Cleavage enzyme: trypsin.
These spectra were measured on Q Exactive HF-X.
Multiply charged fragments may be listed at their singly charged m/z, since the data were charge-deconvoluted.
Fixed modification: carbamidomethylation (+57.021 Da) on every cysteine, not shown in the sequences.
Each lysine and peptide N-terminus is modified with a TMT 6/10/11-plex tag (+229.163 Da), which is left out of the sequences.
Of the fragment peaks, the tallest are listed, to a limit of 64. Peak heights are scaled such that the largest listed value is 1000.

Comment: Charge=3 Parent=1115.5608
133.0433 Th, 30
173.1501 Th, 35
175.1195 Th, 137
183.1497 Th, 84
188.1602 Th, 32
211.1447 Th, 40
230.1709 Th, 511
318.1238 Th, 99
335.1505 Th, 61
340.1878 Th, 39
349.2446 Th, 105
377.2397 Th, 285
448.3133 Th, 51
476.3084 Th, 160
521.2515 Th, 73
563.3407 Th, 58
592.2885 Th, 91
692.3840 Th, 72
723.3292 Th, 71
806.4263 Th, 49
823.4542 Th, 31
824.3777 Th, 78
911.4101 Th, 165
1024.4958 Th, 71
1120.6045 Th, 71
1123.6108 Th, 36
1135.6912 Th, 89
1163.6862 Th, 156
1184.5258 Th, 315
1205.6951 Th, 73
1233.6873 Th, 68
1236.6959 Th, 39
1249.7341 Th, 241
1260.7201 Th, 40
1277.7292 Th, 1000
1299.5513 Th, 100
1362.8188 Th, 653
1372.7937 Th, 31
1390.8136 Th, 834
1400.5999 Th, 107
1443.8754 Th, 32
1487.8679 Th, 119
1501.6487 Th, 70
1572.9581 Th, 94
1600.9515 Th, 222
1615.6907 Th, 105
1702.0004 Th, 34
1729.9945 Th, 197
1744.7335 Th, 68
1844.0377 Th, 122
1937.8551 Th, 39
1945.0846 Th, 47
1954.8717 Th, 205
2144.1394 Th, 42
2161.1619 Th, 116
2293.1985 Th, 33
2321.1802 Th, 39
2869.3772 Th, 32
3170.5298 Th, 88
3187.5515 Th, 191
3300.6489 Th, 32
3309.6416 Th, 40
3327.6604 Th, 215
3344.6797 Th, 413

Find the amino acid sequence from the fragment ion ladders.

The precursor appears at m/z 1115.5608 with charge 3+; its neutral mass is 3343.661 Da.

y fragments, read from the C-terminus, starting with one water and one proton (19.018):
y1 175.1195: +156.1017 = R
y2 335.1505: +160.0310 = C(+57.02)
y4 521.2515: +186.1010 = possibly S + V
y5 592.2885: +71.0370 = A
y6 723.3292: +131.0407 = M
y7 824.3777: +101.0485 = T
y8 911.4101: +87.0324 = S
y9 1024.4958: +113.0857 = L/I
y10 1184.5258: +160.0300 = C(+57.02)
y11 1299.5513: +115.0255 = D
y12 1400.5999: +101.0486 = T
y13 1501.6487: +101.0488 = T
y14 1615.6907: +114.0420 = N
y15 1744.7335: +129.0428 = E
y17 1954.8717: +210.1382 = possibly L/I + P
y ion 2869.3772: +914.5055 = a gap, left open
MH+ exceeds the last y ion by 475.29, corresponding to possibly F + V, after taking off the terminal +229.16

b ladder, read from the N-terminal end, beginning with a proton (1.007):
b1 377.2397: +376.2324 = F with the terminal +229.16
b2 476.3084: +99.0687 = V
b3 563.3407: +87.0323 = S
b4 692.3840: +129.0433 = E
b5 806.4263: +114.0423 = N
b6 1163.6862: +357.2599 = K(+229.16)
b7 1277.7292: +114.0430 = N
b8 1390.8136: +113.0844 = L/I
b9 1487.8679: +97.0543 = P
b10 1600.9515: +113.0836 = L/I
b11 1729.9945: +129.0430 = E
b12 1844.0377: +114.0432 = N
b13 1945.0846: +101.0469 = T
b15 2161.1619: +216.0773 = possibly D + T, or E + S
b16 2321.1802: +160.0183 = C(+57.02)

That gives FVSENKNLPLENTTDCLSTMA{186.1010}CR; these steps do not settle the rest. Any L could be I.

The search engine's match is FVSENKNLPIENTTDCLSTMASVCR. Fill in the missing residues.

SV accounts for the 186.1010 gap (calc. 186.100).
Whole peptide: calculated 3343.662 Da, measured 3343.661.

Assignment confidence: secure
Assignments:
  175.1195 y1
  335.1505 y2
  521.2515 y4
  592.2885 y5
  723.3292 y6
  824.3777 y7
  911.4101 y8
  1024.4958 y9
  1184.5258 y10
  1299.5513 y11
  1400.5999 y12
  1501.6487 y13
  1615.6907 y14
  1744.7335 y15
  1954.8717 y17
  2869.3772 y23
  377.2397 b1
  476.3084 b2
  563.3407 b3
  692.3840 b4
  806.4263 b5
  1163.6862 b6
  1277.7292 b7
  1390.8136 b8
  1487.8679 b9
  1600.9515 b10
  1729.9945 b11
  1844.0377 b12
  1945.0846 b13
  2161.1619 b15
  2321.1802 b16
  318.1238 y2-NH3
  1937.8551 y17-NH3
  1372.7937 b8-H2O
  2144.1394 b15-NH3
  349.2446 a1
  448.3133 a2
  1135.6912 a6
  1249.7341 a7
  1362.8188 a8
  1572.9581 a10
  1702.0004 a11
  2293.1985 a16
  3344.6797 prec
  183.1497 internal LP-CO
  211.1447 internal LP
  340.1878 internal PIE
  133.0433 Imm-C(cam)
  230.1709 cleaved tag